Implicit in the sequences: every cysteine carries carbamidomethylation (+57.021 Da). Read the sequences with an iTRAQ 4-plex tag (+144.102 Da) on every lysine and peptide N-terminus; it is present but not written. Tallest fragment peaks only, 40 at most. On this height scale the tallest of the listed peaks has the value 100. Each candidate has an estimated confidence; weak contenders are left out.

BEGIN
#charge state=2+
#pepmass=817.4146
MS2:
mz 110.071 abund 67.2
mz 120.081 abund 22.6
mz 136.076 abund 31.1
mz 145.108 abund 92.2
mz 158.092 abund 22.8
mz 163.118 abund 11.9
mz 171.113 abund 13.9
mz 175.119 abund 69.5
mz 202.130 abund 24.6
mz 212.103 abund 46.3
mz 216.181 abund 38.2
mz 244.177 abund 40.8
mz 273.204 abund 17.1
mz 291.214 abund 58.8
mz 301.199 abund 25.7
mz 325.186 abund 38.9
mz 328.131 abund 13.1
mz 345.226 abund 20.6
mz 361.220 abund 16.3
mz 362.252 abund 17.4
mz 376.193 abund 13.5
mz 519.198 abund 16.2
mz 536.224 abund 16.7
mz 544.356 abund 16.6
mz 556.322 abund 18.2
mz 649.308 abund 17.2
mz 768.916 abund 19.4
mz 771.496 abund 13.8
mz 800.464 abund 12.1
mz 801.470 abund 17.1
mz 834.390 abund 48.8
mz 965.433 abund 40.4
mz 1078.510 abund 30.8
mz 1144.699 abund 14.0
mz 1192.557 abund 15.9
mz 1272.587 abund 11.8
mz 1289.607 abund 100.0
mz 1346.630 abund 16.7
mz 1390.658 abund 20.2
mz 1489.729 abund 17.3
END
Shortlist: {"VTPNLMGQLCGSGR": "99%"}
Modified residues: only the fixed ones
Bond coverage: 10 of 13
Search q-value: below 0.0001
Observed mass: 1632.815 Da
Order not shown by the fragments: G7-Q8, G11-G13
Fragment assignments:
175.119: y1
376.193: y4
536.224: y5
649.308: y6
834.390: y8
965.433: y9
1078.510: y10
1192.557: y11
1289.607: y12
1390.658: y13
244.177: b1
345.226: b2
556.322: b4
158.092: y1-NH3
519.198: y5-NH3
1272.587: y12-NH3
216.181: a1
212.103: int PN
325.186: int PNL
145.108: whole tag

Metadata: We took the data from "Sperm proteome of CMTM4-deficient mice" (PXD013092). The sample under study is from Mus musculus. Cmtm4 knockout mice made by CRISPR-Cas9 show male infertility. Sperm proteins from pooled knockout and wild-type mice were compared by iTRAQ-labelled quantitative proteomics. The peptides result from digestion with trypsin. MS used: Q Exactive.